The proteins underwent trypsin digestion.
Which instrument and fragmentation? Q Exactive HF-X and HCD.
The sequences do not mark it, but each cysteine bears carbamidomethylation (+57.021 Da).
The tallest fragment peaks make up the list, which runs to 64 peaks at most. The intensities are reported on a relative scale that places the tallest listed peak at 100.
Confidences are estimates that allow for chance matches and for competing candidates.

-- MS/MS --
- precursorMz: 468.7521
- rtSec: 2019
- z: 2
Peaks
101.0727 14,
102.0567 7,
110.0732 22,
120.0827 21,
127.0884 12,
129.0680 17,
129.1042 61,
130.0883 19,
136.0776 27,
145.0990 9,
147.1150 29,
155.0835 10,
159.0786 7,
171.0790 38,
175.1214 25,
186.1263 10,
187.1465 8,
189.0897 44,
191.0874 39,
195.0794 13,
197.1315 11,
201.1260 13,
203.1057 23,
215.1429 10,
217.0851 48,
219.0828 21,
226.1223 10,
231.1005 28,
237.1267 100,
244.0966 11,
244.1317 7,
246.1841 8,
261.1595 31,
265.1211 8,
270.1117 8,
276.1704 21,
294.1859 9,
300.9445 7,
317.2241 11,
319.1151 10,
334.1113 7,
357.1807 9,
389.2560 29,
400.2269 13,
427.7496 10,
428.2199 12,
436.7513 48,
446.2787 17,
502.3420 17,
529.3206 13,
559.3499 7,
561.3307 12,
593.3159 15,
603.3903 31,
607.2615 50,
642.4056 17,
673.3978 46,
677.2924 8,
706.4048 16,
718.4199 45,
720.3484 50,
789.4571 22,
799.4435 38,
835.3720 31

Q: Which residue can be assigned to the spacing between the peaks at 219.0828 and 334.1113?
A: The residue mass of aspartate (D) is 115.0269, which matches the gap of 115.0285.

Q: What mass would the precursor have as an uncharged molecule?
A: 935.490 Da, i.e. (m/z − 1.00728) × 2.

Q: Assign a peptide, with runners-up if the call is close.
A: M(ox)ADTLITR
Match confidence: confident

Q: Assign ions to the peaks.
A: y1 at 175.1214, y2 at 276.1704, y3 at 389.2560, y4 at 502.3420, y5 at 603.3903, y6 at 718.4199, y7 at 789.4571, b2 at 219.0828, b3 at 334.1113, b2-CH4SO at 155.0835, b3-CH4SO at 270.1117, a2 at 191.0874, parent-CH4SO++ at 436.7513

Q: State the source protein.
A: Putative lipoprotein (yerH, A0A1D2KNC1, Brochothrix thermosphacta), residues 210 to 217.

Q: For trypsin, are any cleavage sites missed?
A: Count: 0.

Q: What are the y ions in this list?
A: y1, y2, y3, y4, y5, y6 and y7.